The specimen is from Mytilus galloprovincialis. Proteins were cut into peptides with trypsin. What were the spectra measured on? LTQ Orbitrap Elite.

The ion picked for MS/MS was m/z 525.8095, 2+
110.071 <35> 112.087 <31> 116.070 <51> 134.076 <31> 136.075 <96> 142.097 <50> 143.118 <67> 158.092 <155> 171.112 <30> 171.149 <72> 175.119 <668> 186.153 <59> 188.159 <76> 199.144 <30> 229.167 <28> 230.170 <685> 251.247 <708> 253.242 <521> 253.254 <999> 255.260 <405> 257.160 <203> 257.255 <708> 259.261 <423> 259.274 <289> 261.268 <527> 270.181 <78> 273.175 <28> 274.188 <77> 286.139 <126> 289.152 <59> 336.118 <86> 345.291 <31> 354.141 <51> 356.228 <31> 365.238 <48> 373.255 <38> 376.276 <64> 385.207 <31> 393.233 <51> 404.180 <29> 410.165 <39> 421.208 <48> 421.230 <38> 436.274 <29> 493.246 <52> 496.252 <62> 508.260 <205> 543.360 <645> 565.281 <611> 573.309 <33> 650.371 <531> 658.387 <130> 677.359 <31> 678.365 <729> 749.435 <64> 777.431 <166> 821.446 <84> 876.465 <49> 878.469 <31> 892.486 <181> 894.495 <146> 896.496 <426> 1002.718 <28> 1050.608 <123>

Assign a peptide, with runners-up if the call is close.
[TMT6plex]-YDGLVVR - almost certain

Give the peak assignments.
y1	175.119
y2	274.188
y3	373.255
y5	543.360
y6	658.387
b1	393.233
b2	508.260
b3	565.281
b4	678.365
b5	777.431
y1-NH3	158.092
y2-NH3	257.160
y3-NH3	356.228
a1	365.238
a4	650.371
a5	749.435
precursor	1050.608
internal GLV	270.181
internal DGL	286.139
internal DGLV	385.207
imm(R-NH3)	112.087
imm(Y)	136.075
tag ion	230.170

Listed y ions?
y1, y2, y3, y5 and y6.

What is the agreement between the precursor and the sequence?
The theoretical value, m/z 525.8109, yields a relative error of -2.7 ppm.

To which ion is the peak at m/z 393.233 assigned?
The m/z 393.233 peak is b1, meaning the first residue (Y), charge 1+.

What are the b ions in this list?
b1, b2, b3, b4 and b5.